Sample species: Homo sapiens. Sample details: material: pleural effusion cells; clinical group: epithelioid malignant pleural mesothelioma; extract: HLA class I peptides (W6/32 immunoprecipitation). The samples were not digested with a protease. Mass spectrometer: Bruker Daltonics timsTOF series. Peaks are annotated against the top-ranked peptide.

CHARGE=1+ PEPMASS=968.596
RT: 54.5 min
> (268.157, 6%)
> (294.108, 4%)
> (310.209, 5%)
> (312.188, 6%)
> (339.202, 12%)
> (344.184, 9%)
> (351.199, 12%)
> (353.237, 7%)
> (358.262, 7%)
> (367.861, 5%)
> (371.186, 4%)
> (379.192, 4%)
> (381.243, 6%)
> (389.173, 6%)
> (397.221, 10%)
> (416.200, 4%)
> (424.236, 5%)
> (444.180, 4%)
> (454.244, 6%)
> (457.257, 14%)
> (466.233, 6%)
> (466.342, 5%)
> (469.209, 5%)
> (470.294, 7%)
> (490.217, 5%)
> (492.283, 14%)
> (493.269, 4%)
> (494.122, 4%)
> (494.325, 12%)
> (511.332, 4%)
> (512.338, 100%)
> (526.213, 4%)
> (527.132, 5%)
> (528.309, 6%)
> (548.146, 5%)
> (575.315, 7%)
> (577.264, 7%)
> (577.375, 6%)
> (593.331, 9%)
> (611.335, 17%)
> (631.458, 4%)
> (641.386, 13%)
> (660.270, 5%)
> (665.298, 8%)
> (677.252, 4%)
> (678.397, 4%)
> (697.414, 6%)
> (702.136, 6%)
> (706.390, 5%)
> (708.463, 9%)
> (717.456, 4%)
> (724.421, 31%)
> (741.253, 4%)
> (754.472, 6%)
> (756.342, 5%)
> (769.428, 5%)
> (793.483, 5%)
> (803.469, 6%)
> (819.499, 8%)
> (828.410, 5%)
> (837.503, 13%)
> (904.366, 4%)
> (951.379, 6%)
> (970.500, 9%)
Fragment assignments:
- 344.18: int TIE
- 358.26: y3
- 381.24: int PGLL
- 457.26: b4
- 512.34: y5
- 593.33: b6-H2O
- 611.34: b6
- 641.39: y6
- 706.39: b7-H2O
- 724.42: b7
- 754.47: y7
- 819.50: b8-H2O
- 837.50: b8
Putative peptide: ITIEPGLLL
Est. probability: 99%
Modified residues: none
Chemical formula: C46H81N9O13
Theoretical neutral mass: 967.5954 Da
Backbone bonds with an ion: 6 of 8
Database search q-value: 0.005
Source protein: Tensin-1 (TNS1, Q9HBL0)
Position in protein: 359-367
Taxon: Homo sapiens